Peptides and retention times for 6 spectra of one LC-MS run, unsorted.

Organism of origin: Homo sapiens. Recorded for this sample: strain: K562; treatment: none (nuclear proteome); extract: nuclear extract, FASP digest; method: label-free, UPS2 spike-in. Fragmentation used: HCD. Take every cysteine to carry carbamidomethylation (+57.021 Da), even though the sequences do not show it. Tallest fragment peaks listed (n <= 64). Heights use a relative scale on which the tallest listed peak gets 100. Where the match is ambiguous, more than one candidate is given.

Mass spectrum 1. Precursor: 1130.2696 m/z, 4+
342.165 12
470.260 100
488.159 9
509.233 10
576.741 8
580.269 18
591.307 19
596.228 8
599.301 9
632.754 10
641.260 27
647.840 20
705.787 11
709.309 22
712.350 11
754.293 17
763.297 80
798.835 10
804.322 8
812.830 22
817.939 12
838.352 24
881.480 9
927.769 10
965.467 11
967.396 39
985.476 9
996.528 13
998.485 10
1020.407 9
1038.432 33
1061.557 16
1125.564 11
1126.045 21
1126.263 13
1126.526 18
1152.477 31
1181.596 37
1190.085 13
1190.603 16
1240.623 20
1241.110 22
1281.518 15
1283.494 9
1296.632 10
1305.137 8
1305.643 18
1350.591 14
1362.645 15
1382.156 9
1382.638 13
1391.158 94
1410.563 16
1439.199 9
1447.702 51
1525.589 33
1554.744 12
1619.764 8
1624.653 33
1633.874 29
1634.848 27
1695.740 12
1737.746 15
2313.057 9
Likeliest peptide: LEEHAEEEANEEDVLGDETEEEETKPIELPVKEEEPPEK
Confidence: 99%
Matched peaks:
* 470.260 = y4
* 599.301 = y5
* 985.476 = y8
* 1181.596 = y10
* 591.307 = y10++
* 647.840 = y11++
* 1633.874 = y14
* 881.480 = y15++
* 996.528 = y17++
* 1125.564 = y19++
* 1190.085 = y20++
* 1240.623 = y21++
* 1305.137 = y22++
* 1362.645 = y23++
* 1391.158 = y24++
* 927.769 = y24+++
* 1447.702 = y25++
* 965.467 = y25+++
* 998.485 = y26+++
* 1554.744 = y27++
* 509.233 = b4
* 580.269 = b5
* 709.309 = b6
* 838.352 = b7
* 967.396 = b8
* 1038.432 = b9
* 1152.477 = b10
* 576.741 = b10++
* 1281.518 = b11
* 641.260 = b11++
* 1410.563 = b12
* 705.787 = b12++
* 1525.589 = b13
* 763.297 = b13++
* 1624.653 = b14
* 812.830 = b14++
* 1737.746 = b15
* 1382.638 = b36+++
* 1296.632 = y22-NH3++
* 1382.156 = y24-H2O++
* 1439.199 = y25-NH3++
* 1020.407 = b9-H2O
* 632.754 = b11-NH3++
* 754.293 = b13-H2O++
* 804.322 = b14-NH3++
* 488.159 = int. NEED
* 712.350 = int. PVKEEE
* 1305.643 = y22++ M+1
RT (min): 141.6

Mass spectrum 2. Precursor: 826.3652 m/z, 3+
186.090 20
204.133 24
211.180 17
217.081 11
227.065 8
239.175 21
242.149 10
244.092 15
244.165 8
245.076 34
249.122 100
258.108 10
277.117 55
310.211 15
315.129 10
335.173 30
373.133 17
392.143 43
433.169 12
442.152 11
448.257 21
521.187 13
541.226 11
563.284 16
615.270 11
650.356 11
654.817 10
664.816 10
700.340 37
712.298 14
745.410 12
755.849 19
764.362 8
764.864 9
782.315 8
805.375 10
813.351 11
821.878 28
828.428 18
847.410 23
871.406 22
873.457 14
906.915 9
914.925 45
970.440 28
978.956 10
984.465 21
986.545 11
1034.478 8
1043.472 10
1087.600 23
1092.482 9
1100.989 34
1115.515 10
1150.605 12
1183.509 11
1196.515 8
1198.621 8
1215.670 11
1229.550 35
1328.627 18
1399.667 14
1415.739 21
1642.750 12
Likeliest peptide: FEDEQSVDQAVNMHFHDIMGK
Confidence: 99%
Matched peaks:
* 204.133 = y2
* 335.173 = y3
* 448.257 = y4
* 563.284 = y5
* 700.340 = y6
* 847.410 = y7
* 984.465 = y8
* 1115.515 = y9
* 1229.550 = y10
* 1328.627 = y11
* 664.816 = y11++
* 1399.667 = y12
* 764.362 = y13++
* 1642.750 = y14
* 821.878 = y14++
* 871.406 = y15++
* 914.925 = y16++
* 978.956 = y17++
* 1043.472 = y18++
* 1100.989 = y19++
* 277.117 = b2
* 392.143 = b3
* 521.187 = b4
* 755.849 = y13-NH3++
* 813.351 = y14-NH3++
* 970.440 = y17-NH3++
* 1034.478 = y18-H2O++
* 1092.482 = y19-NH3++
* 249.122 = a2
* 217.081 = int. ED-CO
* 227.065 = int. ED-H2O
* 244.092 = int. DQ
* 245.076 = int. ED
* 258.108 = int. EQ
* 315.129 = int. DQA
* 373.133 = int. DEQ
* 764.864 = y13++ M+1
RT (min): 165.2

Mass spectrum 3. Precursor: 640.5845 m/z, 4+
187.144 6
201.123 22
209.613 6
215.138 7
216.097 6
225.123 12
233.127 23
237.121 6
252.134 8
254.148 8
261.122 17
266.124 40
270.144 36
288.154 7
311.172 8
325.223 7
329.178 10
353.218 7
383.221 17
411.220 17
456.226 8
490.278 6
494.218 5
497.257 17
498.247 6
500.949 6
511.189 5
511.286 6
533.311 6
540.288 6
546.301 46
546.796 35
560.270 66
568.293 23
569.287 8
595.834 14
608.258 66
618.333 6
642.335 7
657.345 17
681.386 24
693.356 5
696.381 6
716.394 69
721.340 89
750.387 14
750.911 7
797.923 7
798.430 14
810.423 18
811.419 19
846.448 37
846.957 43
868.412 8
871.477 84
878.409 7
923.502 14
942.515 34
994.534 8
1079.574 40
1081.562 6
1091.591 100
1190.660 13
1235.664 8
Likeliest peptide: HQPMNIFPYPVGVHAPLMNIQR
Confidence: 99%
Matched peaks:
* 871.477 = y7
* 942.515 = y8
* 1079.574 = y9
* 540.288 = y9++
* 1235.664 = y11
* 618.333 = y11++
* 716.394 = y13++
* 797.923 = y14++
* 846.448 = y15++
* 266.124 = b2
* 494.218 = b4
* 608.258 = b5
* 721.340 = b6
* 868.412 = b7
* 254.148 = int. PVG
* 353.218 = int. PVGV
* 456.226 = int. PMNI
* 490.278 = int. PVGVH
* 846.957 = y15++ M+1
RT (min): 180.6

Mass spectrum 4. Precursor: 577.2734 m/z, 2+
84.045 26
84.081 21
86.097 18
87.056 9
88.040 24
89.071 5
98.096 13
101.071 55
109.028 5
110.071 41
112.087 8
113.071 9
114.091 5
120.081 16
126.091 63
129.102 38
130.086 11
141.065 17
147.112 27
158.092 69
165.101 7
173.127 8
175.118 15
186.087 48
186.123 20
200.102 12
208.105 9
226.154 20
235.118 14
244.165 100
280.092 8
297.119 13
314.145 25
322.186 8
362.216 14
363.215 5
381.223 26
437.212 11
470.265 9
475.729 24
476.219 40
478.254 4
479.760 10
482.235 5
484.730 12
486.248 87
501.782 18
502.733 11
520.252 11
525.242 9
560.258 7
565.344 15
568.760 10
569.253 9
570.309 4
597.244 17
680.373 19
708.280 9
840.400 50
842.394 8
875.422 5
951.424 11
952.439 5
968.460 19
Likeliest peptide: NAQCDALHPK
Confidence: 99%
Matched peaks:
* 147.112 = y1
* 244.165 = y2
* 381.223 = y3
* 565.344 = y5
* 680.373 = y6
* 840.400 = y7
* 968.460 = y8
* 484.730 = y8++
* 520.252 = y9++
* 186.087 = b2
* 314.145 = b3
* 129.102 = y1-H2O
* 130.086 = y1-NH3
* 226.154 = y2-H2O
* 363.215 = y3-H2O
* 951.424 = y8-NH3
* 475.729 = y8-H2O++
* 476.219 = y8-NH3++
* 297.119 = b3-NH3
* 87.056 = a1
* 158.092 = a2
* 568.760 = precursor-NH3++
* 200.102 = int. AQ
* 235.118 = int. HP
* 322.186 = int. ALH
* 437.212 = int. DALH
* 84.045 = imm Q-NH3
* 84.081 = imm K-NH3
* 86.097 = imm L/I
* 88.040 = imm D
* 101.071 = imm Q
* 110.071 = imm H
RT (min): 21.5

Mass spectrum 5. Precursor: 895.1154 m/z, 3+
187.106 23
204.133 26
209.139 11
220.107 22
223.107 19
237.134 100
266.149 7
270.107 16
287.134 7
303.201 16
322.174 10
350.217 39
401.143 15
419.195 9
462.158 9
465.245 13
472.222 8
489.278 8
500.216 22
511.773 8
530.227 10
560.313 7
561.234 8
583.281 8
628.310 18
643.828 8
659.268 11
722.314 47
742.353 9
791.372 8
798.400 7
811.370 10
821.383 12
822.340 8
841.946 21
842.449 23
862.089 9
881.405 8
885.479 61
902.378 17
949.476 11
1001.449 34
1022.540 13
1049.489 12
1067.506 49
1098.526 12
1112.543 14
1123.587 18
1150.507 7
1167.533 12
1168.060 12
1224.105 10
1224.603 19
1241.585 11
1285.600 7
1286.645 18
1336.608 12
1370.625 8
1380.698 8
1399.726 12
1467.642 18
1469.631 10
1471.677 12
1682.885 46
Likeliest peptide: VHIDYNCVPSVIYTHPEVAWVGK
Confidence: 99%
Matched peaks:
* 204.133 = y2
* 303.201 = y3
* 489.278 = y4
* 560.313 = y5
* 885.479 = y8
* 1022.540 = y9
* 511.773 = y9++
* 1123.587 = y10
* 1286.645 = y11
* 643.828 = y11++
* 1399.726 = y12
* 1682.885 = y15
* 841.946 = y15++
* 1224.105 = y21++
* 862.089 = y22+++
* 237.134 = b2
* 350.217 = b3
* 465.245 = b4
* 628.310 = b5
* 742.353 = b6
* 902.378 = b7
* 1001.449 = b8
* 187.106 = y2-NH3
* 209.139 = a2
* 583.281 = int. PEVAW
* 842.449 = y15++ M+1
* 1224.603 = y21++ M+1
Apparently also in the isolation window: SVMTEEYKVPDGMVGF (2+, m/z 894.91): y2 223.107, y3 322.174, b4 419.195, y7 722.314, y8 821.383, y9 949.476, b9 1067.506, y10 1112.543, y11 1241.585, b12 1336.608, y12 1370.625, b13 1467.642, y13 1471.677
RT (min): 175.1

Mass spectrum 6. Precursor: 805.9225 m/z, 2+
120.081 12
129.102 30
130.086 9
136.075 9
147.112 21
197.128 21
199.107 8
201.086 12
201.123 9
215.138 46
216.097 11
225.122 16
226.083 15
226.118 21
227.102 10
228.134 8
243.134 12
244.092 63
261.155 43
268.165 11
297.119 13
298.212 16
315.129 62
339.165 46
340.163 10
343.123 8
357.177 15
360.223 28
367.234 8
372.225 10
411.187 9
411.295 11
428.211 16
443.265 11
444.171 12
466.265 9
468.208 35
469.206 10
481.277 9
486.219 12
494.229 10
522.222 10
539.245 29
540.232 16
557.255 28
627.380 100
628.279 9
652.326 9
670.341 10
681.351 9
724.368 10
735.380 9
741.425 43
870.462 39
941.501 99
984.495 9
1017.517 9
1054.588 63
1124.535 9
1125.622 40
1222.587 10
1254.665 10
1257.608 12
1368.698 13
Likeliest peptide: EINEALAENPGLVNK
Confidence: 99%
Matched peaks:
* 147.112 = y1
* 261.155 = y2
* 360.223 = y3
* 627.380 = y6
* 741.425 = y7
* 870.462 = y8
* 941.501 = y9
* 1054.588 = y10
* 1125.622 = y11
* 1254.665 = y12
* 1368.698 = y13
* 243.134 = b2
* 357.177 = b3
* 486.219 = b4
* 557.255 = b5
* 670.341 = b6
* 129.102 = y1-H2O
* 130.086 = y1-NH3
* 225.122 = b2-H2O
* 339.165 = b3-H2O
* 468.208 = b4-H2O
* 539.245 = b5-H2O
* 540.232 = b5-NH3
* 652.326 = b6-H2O
* 215.138 = a2
* 201.086 = int. EA
* 216.097 = int. NE-CO
* 226.083 = int. NE-H2O
* 228.134 = int. IN
* 244.092 = int. NE
* 268.165 = int. PGL
* 297.119 = int. NEA-H2O
* 315.129 = int. NEA
* 367.234 = int. PGLV
* 428.211 = int. INEA
* 481.277 = int. PGLVN
RT (min): 108.6